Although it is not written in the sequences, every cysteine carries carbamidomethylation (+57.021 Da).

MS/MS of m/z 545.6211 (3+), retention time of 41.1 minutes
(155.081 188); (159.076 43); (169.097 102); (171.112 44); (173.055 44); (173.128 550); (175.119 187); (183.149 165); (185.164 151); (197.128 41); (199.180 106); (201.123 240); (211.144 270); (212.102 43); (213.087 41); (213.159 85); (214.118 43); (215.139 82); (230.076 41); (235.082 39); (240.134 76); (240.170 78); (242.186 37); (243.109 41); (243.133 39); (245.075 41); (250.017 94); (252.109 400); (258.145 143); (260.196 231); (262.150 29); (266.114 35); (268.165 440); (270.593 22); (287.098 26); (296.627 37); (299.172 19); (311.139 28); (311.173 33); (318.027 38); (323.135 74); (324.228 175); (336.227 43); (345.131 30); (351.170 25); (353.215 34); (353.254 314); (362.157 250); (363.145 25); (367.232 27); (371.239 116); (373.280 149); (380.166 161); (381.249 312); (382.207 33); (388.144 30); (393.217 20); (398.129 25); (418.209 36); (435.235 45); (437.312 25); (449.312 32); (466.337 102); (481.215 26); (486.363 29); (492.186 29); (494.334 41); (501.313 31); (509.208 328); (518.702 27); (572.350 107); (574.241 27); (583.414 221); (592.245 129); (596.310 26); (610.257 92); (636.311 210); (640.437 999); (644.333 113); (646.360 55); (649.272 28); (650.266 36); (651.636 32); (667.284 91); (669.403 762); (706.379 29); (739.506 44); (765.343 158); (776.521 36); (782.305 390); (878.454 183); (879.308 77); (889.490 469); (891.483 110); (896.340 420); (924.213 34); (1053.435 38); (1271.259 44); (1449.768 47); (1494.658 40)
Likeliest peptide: HNQETGDNVGPLIIK
Reliability: 0.50
Other candidates: HNQETGDNVGPLILK [0.50]
The I/L forms fit the peaks equally well.
Peak assignments (first sequence): 235.082 b2-NH3; 242.186 y2-H2O; 252.109 b2; 260.196 y2; 268.165 int GPL; 287.098 int GDN; 296.627 b5-H2O 2+; 324.228 int PLI; 362.157 b3-H2O; 367.232 int VGPL; 373.280 y3; 380.166 b3; 381.249 int GPLI; 388.144 int TGDN; 437.312 int PLII; 481.215 a4; 486.363 y4; 492.186 b4-NH3; 509.208 b4; 583.414 y5; 592.245 b5-H2O; 610.257 b5; 640.437 y6; 649.272 b6-H2O; 667.284 b6; 739.506 y7; 782.305 b7; 896.340 b8

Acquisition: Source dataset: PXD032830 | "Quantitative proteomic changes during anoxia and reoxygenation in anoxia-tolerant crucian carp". Recorded for this sample: organism: Carassius carassius. The protein sample was treated with trypsin for digestion. MS used: Q Exactive.